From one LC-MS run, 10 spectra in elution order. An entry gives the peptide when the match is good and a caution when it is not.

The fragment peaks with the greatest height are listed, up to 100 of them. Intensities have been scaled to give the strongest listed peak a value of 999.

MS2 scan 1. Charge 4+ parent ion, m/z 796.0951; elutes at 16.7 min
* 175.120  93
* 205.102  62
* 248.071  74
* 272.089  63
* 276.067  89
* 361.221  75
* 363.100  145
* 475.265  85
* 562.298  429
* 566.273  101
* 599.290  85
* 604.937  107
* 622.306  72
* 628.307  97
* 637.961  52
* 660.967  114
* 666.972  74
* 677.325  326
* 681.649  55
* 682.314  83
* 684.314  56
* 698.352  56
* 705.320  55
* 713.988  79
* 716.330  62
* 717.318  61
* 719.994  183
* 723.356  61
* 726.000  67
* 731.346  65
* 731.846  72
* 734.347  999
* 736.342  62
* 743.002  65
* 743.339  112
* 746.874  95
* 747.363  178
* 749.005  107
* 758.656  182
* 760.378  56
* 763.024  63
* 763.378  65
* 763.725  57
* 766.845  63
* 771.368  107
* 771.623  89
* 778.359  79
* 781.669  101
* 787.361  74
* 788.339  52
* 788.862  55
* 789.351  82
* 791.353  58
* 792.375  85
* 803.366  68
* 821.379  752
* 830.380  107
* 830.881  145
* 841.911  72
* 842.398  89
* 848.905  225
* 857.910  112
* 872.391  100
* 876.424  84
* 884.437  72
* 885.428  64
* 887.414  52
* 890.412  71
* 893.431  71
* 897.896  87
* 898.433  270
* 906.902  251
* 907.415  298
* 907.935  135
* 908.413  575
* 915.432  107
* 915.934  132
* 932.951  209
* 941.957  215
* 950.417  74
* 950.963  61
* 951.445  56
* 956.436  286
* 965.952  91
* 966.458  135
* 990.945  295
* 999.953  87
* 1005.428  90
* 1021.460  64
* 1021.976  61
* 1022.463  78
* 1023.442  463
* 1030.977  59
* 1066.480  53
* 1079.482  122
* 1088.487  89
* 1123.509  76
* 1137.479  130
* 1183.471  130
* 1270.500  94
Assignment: [Acetyl]-ASS[Phospho]PHQQLLHHHSTEVSC[Carbamidomethyl]DSSGDSNSVR [tentative, 40%]; else [Acetyl]-ASSPHQQLLHHHS[Phospho]TEVSC[Carbamidomethyl]DSSGDSNSVR [speculative, 30%]; else [Acetyl]-AS[Phospho]SPHQQLLHHHSTEVSC[Carbamidomethyl]DSSGDSNSVR [speculative, 10%]; else [Acetyl]-ASSPHQQLLHHHST[Phospho]EVSC[Carbamidomethyl]DSSGDSNSVR [speculative, 5%]
The fragments leave the site open.
Source protein: Adenylate cyclase type 9 (Adcy9, P51830); Residues: 2-29
Peak annotations under the best match: {"175.120": "y1", "248.071": "int. SC[Carbamidomethyl]", "276.067": "int. C[Carbamidomethyl]D", "361.221": "y3", "363.100": "int. SC[Carbamidomethyl]D", "475.265": "y4", "562.298": "y5", "604.937": "b15 3+", "637.961": "b16 3+", "666.972": "b17 3+", "677.325": "y6", "716.330": "y7-H2O", "717.318": "y7-NH3", "734.347": "y7", "758.656": "b19 3+", "803.366": "y8-H2O", "821.379": "y8", "857.910": "b15-H3PO4 2+", "897.896": "b15-H2O 2+", "906.902": "b15 2+", "908.413": "y9", "950.963": "b17-H3PO4 2+", "956.436": "b16 2+", "990.945": "b17-H2O 2+", "999.953": "b17 2+", "1005.428": "y10-H2O", "1023.442": "y10", "1030.977": "b18-H3PO4 2+", "1066.480": "b9-H2O", "1088.487": "b19-H3PO4 2+", "1137.479": "b19 2+", "1183.471": "y11", "1270.500": "y12"}

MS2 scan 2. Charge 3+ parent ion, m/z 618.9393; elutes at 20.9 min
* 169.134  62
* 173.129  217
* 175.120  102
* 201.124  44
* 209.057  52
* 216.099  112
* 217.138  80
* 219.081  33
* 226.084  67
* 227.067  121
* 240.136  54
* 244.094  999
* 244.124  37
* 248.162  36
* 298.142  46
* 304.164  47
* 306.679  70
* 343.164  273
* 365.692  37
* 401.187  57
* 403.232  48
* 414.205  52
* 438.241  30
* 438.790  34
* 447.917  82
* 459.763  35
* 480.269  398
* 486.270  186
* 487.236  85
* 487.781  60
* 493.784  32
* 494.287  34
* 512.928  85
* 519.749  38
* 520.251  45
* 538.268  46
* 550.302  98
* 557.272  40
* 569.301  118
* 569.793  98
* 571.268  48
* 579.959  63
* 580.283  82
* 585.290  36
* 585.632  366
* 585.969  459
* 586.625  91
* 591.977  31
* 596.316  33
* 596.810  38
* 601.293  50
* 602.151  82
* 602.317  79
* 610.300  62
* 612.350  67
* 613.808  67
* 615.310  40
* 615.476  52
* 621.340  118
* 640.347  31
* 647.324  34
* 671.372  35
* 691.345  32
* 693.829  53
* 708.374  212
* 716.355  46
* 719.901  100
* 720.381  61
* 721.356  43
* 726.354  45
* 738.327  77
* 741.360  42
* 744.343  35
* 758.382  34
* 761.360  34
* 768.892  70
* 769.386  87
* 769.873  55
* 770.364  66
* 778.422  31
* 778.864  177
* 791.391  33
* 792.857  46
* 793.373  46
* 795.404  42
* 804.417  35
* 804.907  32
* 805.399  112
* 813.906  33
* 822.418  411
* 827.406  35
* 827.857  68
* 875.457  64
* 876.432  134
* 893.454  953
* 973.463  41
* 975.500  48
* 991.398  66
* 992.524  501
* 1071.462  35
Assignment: SIS[Phospho]TC[Carbamidomethyl]GPLDKDDPGGQK [fair, 75%]; else SIST[Phospho]C[Carbamidomethyl]GPLDKDDPGGQK [speculative, 15%]
The fragments leave the site open.
Source protein: DENN domain containing 4A (Dennd4a, E9Q8V6); Residues: 1584-1600
Peak annotations under the best match: {"173.129": "a2", "201.124": "b2", "414.205": "y8-NH3 2+", "486.270": "y5", "585.290": "y11 2+", "601.293": "y6", "613.808": "y12 2+", "693.829": "y13 2+", "744.343": "y14 2+", "778.864": "y15-H3PO4 2+", "827.406": "y8-NH3", "827.857": "y15 2+"}
Likely co-fragmented peptide: DQVANSAFVER/2 at m/z 618.31, with y1 175.120, b2 244.094, y2 304.164, b3 343.164, y3 403.232, y4 550.302, y5 621.340, y6 708.374, y7 822.418, y8 893.454, y9 992.524

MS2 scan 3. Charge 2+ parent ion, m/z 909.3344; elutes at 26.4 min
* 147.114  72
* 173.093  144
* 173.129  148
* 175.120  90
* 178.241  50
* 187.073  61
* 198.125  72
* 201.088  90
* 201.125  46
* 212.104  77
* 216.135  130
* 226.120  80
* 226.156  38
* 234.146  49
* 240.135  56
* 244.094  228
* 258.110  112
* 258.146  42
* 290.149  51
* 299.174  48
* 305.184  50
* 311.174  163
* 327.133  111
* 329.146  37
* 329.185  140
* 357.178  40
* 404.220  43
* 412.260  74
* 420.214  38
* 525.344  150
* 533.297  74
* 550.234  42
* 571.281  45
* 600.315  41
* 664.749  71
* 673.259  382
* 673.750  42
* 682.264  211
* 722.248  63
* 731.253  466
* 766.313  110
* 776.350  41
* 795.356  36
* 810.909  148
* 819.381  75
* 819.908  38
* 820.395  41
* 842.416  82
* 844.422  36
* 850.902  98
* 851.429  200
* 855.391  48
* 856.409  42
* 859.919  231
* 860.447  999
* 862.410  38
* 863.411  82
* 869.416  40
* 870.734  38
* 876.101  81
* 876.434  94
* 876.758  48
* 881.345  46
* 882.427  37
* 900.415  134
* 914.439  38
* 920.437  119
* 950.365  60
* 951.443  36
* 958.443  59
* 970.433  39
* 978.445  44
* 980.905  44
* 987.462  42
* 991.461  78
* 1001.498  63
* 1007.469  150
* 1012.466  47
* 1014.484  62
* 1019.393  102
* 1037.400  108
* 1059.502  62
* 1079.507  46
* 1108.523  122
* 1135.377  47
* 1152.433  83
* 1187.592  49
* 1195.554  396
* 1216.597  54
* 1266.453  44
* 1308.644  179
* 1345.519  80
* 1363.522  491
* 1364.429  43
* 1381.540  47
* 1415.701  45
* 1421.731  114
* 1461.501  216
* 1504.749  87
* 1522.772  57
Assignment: ADGIPNDSS[Phospho]DSEMEDR [fair, 70%]; else ADGIPNDS[Phospho]SDSEMEDR [speculative, 25%]
The fragments leave the site open.
Source protein: 3'-5' RNA helicase YTHDC2 (Ythdc2, B2RR83); Residues: 1097-1112
Peak annotations under the best match: {"175.120": "y1", "187.073": "b2", "244.094": "b3", "290.149": "y2", "327.133": "int. PND", "329.185": "a4", "357.178": "b4", "550.234": "y4", "682.264": "y12-H3PO4 2+", "722.248": "y12-H2O 2+", "731.253": "y12 2+", "766.313": "y6", "881.345": "y7", "950.365": "y8-H3PO4", "1037.400": "y9-H3PO4", "1135.377": "y9", "1152.433": "y10-H3PO4", "1266.453": "y11-H3PO4", "1363.522": "y12-H3PO4", "1364.429": "y11", "1461.501": "y12"}

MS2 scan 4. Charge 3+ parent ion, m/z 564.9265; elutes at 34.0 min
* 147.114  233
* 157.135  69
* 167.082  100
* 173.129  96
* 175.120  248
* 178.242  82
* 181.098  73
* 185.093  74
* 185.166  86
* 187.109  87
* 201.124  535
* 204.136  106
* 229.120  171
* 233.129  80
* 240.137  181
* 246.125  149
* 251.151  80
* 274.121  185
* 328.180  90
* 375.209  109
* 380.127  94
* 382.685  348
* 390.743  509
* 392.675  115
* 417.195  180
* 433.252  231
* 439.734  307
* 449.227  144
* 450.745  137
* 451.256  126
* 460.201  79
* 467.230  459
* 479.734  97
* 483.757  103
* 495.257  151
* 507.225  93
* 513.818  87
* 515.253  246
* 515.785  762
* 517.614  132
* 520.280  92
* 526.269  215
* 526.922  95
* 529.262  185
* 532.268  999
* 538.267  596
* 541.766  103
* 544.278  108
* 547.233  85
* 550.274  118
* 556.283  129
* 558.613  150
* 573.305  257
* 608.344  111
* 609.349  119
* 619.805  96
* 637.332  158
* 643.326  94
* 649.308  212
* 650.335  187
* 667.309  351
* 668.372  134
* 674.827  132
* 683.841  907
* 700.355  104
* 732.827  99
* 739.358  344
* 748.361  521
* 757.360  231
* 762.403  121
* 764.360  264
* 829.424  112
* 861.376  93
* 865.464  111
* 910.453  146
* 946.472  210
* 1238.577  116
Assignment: VEKYEIS[Phospho]PEAYER [firm, 99%]
Cleavages seen: 8 of 12; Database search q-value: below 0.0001; Source protein: Tubulin-folding cofactor B (Tbcb, Q9D1E6); Residues: 104-116; Residues whose order the peaks leave open: V1-E2, K3-Y4, E5-I6, Y11-E12
Peak annotations: {"175.120": "y1", "201.124": "a2", "229.120": "b2", "382.685": "y6 2+", "417.195": "y7-H3PO4 2+", "467.230": "y3", "520.280": "b4", "529.262": "b9-H3PO4 2+", "532.268": "prec-H3PO4 3+", "538.267": "y4", "667.309": "y5", "683.841": "y11-H3PO4 2+", "732.827": "y11 2+", "748.361": "y12-H3PO4 2+", "762.403": "b6", "764.360": "y6", "946.472": "y8-H3PO4", "1238.577": "y10-H3PO4"}

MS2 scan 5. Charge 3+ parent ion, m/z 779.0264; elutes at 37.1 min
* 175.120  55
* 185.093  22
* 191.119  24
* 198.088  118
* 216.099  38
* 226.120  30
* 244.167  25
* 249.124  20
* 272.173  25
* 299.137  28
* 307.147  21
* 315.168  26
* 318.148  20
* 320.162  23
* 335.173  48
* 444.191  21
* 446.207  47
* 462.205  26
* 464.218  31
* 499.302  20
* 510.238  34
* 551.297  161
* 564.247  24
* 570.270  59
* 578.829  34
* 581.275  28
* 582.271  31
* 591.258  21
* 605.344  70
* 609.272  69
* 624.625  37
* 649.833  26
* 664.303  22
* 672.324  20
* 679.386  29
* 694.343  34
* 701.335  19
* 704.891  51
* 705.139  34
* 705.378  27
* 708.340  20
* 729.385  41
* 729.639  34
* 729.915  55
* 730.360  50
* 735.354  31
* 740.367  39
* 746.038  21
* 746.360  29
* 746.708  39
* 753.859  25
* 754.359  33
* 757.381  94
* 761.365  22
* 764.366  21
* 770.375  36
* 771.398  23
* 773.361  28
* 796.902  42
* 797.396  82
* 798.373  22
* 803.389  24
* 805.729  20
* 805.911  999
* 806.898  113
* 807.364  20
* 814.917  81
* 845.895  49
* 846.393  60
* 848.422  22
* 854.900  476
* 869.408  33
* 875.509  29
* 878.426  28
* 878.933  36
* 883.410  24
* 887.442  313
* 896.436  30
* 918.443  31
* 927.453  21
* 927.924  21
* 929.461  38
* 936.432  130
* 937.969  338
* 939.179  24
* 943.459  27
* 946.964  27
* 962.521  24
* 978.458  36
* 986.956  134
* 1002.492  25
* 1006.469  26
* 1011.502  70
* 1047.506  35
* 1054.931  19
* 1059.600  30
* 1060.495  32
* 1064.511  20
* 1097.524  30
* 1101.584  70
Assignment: GSAFTYPSQQS[Phospho]PRNEPYVAR [firm, 98%]
Cleavages seen: 8 of 19; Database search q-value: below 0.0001; Source protein: Potassium voltage-gated channel subfamily KQT member 3 (Kcnq3, Q8K3F6); Residues: 589-608; Residues whose order the peaks leave open: G1-A3, P7-S11, P12-R13, N14-E15, P16-A19
Peak annotations: {"175.120": "y1", "185.093": "int. PS", "198.088": "b3-H2O", "216.099": "b3", "249.124": "int. FT", "320.162": "int. AFT", "446.207": "b5-H2O", "464.218": "b5", "551.297": "y9 2+", "605.344": "y5", "609.272": "b6-H2O", "649.833": "y11-H3PO4 2+", "746.360": "prec-H3PO4 3+", "753.859": "y12-H2O 2+", "754.359": "y12-H2O 2+ isotope", "757.381": "y13-H3PO4 2+", "805.911": "y14-H3PO4 2+", "845.895": "y14-H2O 2+", "846.393": "y14-NH3 2+", "848.422": "y7", "854.900": "y14 2+", "887.442": "y15-H3PO4 2+", "927.924": "y15-NH3 2+", "936.432": "y15 2+", "937.969": "y16-H3PO4 2+", "986.956": "y16 2+", "1011.502": "y17-H3PO4 2+", "1060.495": "y17 2+", "1101.584": "y9"}

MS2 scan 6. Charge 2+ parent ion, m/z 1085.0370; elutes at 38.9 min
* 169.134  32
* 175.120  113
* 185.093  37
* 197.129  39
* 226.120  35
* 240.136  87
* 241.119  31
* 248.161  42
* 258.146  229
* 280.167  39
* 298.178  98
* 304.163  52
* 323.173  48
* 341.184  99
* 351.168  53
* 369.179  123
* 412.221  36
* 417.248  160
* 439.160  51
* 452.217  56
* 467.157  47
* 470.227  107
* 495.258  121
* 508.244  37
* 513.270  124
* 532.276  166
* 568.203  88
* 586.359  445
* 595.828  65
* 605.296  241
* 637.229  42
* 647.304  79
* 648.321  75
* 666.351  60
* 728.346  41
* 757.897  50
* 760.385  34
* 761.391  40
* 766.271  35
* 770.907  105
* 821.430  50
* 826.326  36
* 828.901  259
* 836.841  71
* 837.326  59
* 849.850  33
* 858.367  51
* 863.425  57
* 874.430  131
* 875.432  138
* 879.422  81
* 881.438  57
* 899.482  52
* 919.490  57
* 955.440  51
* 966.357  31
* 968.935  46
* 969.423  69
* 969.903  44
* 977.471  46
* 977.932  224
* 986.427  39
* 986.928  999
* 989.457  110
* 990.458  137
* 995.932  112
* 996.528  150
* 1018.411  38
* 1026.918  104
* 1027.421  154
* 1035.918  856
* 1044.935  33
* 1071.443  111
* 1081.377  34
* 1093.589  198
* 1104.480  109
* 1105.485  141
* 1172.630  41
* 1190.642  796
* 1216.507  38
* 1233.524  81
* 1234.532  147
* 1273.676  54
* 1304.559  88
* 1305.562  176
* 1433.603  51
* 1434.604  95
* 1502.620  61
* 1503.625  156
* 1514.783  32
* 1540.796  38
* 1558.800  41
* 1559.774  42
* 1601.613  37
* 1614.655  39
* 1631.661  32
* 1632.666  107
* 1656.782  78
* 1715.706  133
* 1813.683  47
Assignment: GASPVTPSTT[Phospho]PPPPTDPQLTK [fair, 70%]; else GASPVTPS[Phospho]TTPPPPTDPQLTK [speculative, 20%]; else GASPVTPST[Phospho]TPPPPTDPQLTK [speculative, 10%]
The fragments leave the site open.
Source protein: Centrosomal protein of 170 kDa protein B (Cep170b, Q80U49); Residues: 532-552
Peak annotations under the best match: {"248.161": "y2", "280.167": "int. PVT-H2O", "298.178": "int. PVT", "412.221": "b5", "467.157": "int. PSTT[Phospho]", "495.258": "b6-H2O", "508.244": "int. PPPTD", "513.270": "b6", "586.359": "y5", "595.828": "y11 2+", "605.296": "int. PPPPTD", "728.346": "y13-NH3 2+", "828.901": "y15 2+", "879.422": "y16 2+", "881.438": "b10-H3PO4", "899.482": "y8", "977.471": "y18 2+", "996.528": "y9", "1093.589": "y10", "1172.630": "y11-H2O", "1190.642": "y11", "1273.676": "y12-H3PO4", "1558.800": "y15-H3PO4", "1656.782": "y15"}

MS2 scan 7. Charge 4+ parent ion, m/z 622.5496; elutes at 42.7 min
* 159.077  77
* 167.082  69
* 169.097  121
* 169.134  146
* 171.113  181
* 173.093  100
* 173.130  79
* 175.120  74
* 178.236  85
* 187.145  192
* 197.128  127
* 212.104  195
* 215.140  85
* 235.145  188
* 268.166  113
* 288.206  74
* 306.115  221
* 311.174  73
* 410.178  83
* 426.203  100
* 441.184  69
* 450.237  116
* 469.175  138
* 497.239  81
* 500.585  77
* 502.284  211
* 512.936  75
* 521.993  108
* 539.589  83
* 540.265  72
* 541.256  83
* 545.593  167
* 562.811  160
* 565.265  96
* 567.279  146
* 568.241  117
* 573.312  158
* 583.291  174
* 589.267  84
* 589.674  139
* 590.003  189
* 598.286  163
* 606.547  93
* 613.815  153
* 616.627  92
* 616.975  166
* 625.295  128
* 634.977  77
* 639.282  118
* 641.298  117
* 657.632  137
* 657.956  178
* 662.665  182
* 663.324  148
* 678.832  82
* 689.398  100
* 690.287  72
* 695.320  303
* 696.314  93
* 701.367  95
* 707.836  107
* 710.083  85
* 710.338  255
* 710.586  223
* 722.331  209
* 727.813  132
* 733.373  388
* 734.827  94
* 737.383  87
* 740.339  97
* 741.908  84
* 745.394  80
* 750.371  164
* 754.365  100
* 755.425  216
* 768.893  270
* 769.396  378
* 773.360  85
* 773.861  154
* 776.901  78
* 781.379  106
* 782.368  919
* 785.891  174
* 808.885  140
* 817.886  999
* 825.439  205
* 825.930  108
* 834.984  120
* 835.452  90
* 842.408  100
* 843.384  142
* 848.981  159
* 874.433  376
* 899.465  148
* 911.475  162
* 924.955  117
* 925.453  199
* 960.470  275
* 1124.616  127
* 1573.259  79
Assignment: TGM[Oxidation]YVATLAGSQS[Phospho]PKPLMVHM[Oxidation]R [tentative, 60%]; else TGM[Oxidation]YVATLAGSQS[Phospho]PKPLM[Oxidation]VHMR [speculative, 35%]
The fragments leave the site open.
Source protein: Sodium-dependent proline transporter (Slc6a7, Q6PGE7); Residues: 588-609
Peak annotations under the best match: {"159.077": "b2", "171.113": "int. VA", "173.093": "int. AT", "175.120": "y1", "187.145": "int. TL-CO", "197.128": "int. TL-H2O", "215.140": "int. TL", "306.115": "b3", "410.178": "int. M[Oxidation]YV", "441.184": "a4", "450.237": "y7 2+", "469.175": "b4", "541.256": "y4-NH3", "545.593": "y14 3+", "562.811": "y9 2+", "568.241": "b5", "583.291": "y15 3+", "606.547": "prec-CH4SO 4+", "616.975": "y16 3+", "639.282": "b6", "710.338": "y11 2+", "722.331": "b7-H2O", "733.373": "y13-H3PO4 2+", "740.339": "b7", "750.371": "y13-CH4SO 2+", "768.893": "y14-H3PO4 2+", "769.396": "y14-H3PO4 2+ isotope", "773.360": "y13-H2O 2+", "773.861": "y13-NH3 2+", "782.368": "y13 2+", "785.891": "y14-CH4SO 2+", "808.885": "y14-H2O 2+", "817.886": "y14 2+", "825.439": "y15-H3PO4 2+", "843.384": "b16 2+", "874.433": "y15 2+", "899.465": "y7", "911.475": "y17-H3PO4 2+", "924.955": "y16 2+", "925.453": "y16 2+ isotope", "960.470": "y17 2+", "1124.616": "y9"}

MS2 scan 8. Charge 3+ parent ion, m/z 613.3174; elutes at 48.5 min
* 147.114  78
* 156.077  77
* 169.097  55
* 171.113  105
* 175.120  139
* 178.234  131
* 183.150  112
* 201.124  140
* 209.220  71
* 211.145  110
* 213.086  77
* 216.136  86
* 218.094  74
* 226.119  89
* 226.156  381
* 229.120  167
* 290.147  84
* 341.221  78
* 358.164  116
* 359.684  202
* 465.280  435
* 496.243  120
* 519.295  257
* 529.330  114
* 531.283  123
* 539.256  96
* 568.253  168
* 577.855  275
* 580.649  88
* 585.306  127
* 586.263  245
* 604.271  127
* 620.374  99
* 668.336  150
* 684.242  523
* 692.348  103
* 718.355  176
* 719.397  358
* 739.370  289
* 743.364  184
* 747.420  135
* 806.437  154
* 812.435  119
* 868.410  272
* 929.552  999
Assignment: KSS[Phospho]WDPKPITVPQFK [fair, 80%]; else KS[Phospho]SWDPKPITVPQFK [speculative, 15%]
The fragments leave the site open.
Source protein: Protein DOP1B (Dop1b, Q3UHQ6); Residues: 677-691
Peak annotations under the best match: {"147.114": "y1", "183.150": "int. PI-CO", "201.124": "int. TV", "211.145": "int. PI", "216.136": "b2", "226.119": "int. PQ", "226.156": "int. PK", "465.280": "y8 2+", "519.295": "y4", "529.330": "y9 2+", "577.855": "y10 2+", "586.263": "b5-H3PO4", "684.242": "b5", "719.397": "y12-H2O 2+", "806.437": "y14-H3PO4 2+", "929.552": "y8"}

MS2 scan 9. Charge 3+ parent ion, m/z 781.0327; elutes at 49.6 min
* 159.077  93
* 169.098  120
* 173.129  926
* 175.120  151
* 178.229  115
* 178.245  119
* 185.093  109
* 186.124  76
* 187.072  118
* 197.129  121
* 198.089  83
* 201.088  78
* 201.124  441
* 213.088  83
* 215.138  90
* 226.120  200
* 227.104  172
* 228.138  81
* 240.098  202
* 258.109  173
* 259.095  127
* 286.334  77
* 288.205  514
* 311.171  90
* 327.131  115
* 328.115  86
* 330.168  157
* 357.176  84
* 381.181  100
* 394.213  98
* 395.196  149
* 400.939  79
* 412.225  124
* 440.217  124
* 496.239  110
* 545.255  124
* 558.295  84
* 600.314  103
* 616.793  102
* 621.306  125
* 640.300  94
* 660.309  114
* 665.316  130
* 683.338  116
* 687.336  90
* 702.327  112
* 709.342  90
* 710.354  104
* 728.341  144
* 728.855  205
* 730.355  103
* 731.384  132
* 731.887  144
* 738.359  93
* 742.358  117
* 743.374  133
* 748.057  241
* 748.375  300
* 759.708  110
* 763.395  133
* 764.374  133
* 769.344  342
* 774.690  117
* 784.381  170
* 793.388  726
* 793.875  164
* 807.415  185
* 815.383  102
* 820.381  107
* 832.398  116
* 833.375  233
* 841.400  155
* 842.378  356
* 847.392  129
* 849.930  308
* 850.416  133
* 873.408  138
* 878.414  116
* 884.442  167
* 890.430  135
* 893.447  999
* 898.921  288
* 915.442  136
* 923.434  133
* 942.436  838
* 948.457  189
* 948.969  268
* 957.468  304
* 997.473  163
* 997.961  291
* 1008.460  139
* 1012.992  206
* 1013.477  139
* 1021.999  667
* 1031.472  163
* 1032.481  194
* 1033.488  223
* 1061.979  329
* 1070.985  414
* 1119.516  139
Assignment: SIEQSIEQEEGLNRSS[Phospho]ADLR [tentative, 60%]; else SIEQSIEQEEGLNRS[Phospho]SADLR [tentative, 40%]
The fragments leave the site open.
Source protein: Syntaxin-1A (Stx1a, O35526); Residues: 95-114
Peak annotations under the best match: {"159.077": "int. EG-CO", "173.129": "a2", "175.120": "y1", "187.072": "int. EG", "201.124": "b2", "228.138": "int. LN", "240.098": "int. EQ-H2O", "258.109": "int. EQ", "259.095": "int. EE", "288.205": "y2", "330.168": "b3", "440.217": "b4-H2O", "545.255": "b5", "600.314": "y11-H3PO4 2+", "640.300": "y11-H2O 2+", "728.855": "y13-H3PO4 2+", "748.375": "prec-H3PO4 3+", "769.344": "y13-NH3 2+", "793.388": "y14-H3PO4 2+", "833.375": "y14-H2O 2+", "842.378": "y14 2+", "849.930": "y15-H3PO4 2+", "893.447": "y16-H3PO4 2+", "898.921": "y15 2+", "915.442": "b8", "942.436": "y16 2+", "957.468": "y17-H3PO4 2+", "997.473": "y17-H2O 2+", "997.961": "y17-NH3 2+", "1021.999": "y18-H3PO4 2+", "1061.979": "y18-H2O 2+", "1070.985": "y18 2+"}

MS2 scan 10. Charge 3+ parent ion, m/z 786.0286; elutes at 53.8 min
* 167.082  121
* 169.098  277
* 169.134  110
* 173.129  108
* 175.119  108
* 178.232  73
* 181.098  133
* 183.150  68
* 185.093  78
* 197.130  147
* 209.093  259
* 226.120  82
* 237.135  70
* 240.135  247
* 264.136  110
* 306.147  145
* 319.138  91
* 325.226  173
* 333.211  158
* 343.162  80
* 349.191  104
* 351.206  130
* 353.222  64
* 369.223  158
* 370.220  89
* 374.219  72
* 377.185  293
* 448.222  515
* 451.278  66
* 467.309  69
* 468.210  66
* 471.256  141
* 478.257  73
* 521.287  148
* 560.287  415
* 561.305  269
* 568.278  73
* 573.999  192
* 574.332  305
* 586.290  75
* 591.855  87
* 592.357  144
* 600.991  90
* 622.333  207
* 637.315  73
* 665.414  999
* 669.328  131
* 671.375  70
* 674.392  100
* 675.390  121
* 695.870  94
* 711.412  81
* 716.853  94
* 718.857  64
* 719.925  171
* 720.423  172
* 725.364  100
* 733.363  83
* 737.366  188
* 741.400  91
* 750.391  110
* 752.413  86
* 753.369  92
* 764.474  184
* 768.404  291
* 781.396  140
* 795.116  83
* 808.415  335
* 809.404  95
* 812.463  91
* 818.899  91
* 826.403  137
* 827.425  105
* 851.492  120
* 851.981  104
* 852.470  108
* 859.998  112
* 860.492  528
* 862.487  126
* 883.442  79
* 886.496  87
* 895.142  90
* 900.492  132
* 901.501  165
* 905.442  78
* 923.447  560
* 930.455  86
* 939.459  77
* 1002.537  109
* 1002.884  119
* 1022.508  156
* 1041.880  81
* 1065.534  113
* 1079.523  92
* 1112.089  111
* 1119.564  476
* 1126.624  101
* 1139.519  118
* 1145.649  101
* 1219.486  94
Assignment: EKT[Phospho]PSAETPSEPVDWTFAQR [tentative, 40%]; else EKTPSAET[Phospho]PSEPVDWTFAQR [speculative, 25%]; else EKTPS[Phospho]AETPSEPVDWTFAQR [speculative, 25%]
The fragments leave the site open.
Source protein: Kinesin-like protein KIF1B (Kif1b, Q60575); Residues: 645-664
Peak annotations under the best match: {"175.119": "y1", "240.135": "b2-H2O", "374.219": "y3", "448.222": "int. TFAQ", "521.287": "y4", "560.287": "y9 2+", "622.333": "y5", "716.853": "y12 2+", "725.364": "b7-H3PO4", "753.369": "prec-H3PO4 3+", "808.415": "y6", "818.899": "b15-H3PO4 2+", "826.403": "b8-H3PO4", "905.442": "y7-H2O", "923.447": "y7", "1022.508": "y8", "1119.564": "y9", "1139.519": "b11-H3PO4", "1219.486": "b11-H2O"}

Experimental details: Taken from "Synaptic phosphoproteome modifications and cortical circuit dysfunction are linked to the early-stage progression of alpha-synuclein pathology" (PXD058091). The sample was obtained from Mus musculus. Sample conditions: strain: C57; material: sensorimotor cortex homogenate; treatment: alpha-synuclein preformed fibrils; time: 3 months post-injection; extract: phosphopeptide enrichment (PolyMAC). Digested with trypsin. Fragmentation: HCD; instrument: Orbitrap Fusion Lumos.